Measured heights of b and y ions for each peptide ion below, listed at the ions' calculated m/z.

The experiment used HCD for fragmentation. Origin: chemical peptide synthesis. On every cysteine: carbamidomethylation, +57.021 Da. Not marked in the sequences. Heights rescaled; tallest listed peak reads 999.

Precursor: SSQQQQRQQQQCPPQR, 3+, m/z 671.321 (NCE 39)
175.071 92 (b2)
175.119 264 (y1)
249.145 64 (y4^2)
303.130 66 (b3)
400.230 209 (y3)
431.188 86 (b4)
497.283 999 (y4)
657.314 394 (y5)
663.328 246 (y10^2)
727.357 330 (y11^2)
785.372 320 (y6)
791.387 407 (y12^2)
843.407 77 (b7)
855.416 483 (y13^2)
913.431 195 (y7)
919.422 169 (b15^2)
919.445 169 (y14^2)
1041.489 129 (y8)
1099.524 73 (b9)
1169.548 103 (y9)

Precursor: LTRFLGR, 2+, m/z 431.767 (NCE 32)
175.119 668 (y1)
215.139 222 (b2)
232.140 231 (y2)
324.701 234 (y5^2)
344.711 13 (b6^2)
345.224 250 (y3)
371.240 302 (b3)
375.224 298 (y6^2)
492.293 999 (y4)
518.309 157 (b4)
648.394 21 (y5)
688.414 524 (b6)
749.442 10 (y6)

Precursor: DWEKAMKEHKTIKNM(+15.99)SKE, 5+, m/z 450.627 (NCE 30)
148.060 606 (y1)
276.155 333 (y2)
302.114 160 (b2)
363.187 83 (y3)
365.534 110 (y9^3)
376.684 58 (y6^2)
411.220 280 (y10^3)
428.545 66 (b10^3)
483.750 999 (y8^2)
496.933 159 (y12^3)
540.613 182 (y13^3)
547.797 82 (y9^2)
564.292 390 (y14^3)
606.990 95 (y15^3)
616.327 53 (y10^2)
680.848 52 (y11^2)

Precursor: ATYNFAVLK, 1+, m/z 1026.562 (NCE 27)
147.113 89 (y1)
260.197 111 (y2)
359.265 591 (y3)
430.302 640 (y4)
450.198 232 (b4)
577.371 388 (y5)
597.267 610 (b5)
668.304 989 (b6)
691.414 318 (y6)
767.372 999 (b7)
854.477 296 (y7)
880.456 415 (b8)
955.525 77 (y8)

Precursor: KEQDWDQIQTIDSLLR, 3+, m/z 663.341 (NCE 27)
175.119 113 (y1)
288.203 97 (y2)
358.719 42 (y6^2)
386.203 78 (b3)
401.287 54 (y3)
401.672 131 (b6^2)
465.701 176 (b7^2)
473.272 80 (y8^2)
488.319 297 (y4)
501.230 90 (b4)
522.243 90 (b8^2)
529.814 53 (y9^2)
586.273 61 (b9^2)
603.346 799 (y5)
636.796 141 (b10^2)
687.310 143 (b5)
716.430 439 (y6)
802.337 276 (b6)
817.478 999 (y7)
930.395 805 (b7)
945.536 637 (y8)
1043.479 271 (b8)
1058.620 55 (y9)
1171.538 50 (b9)
1272.585 22 (b10)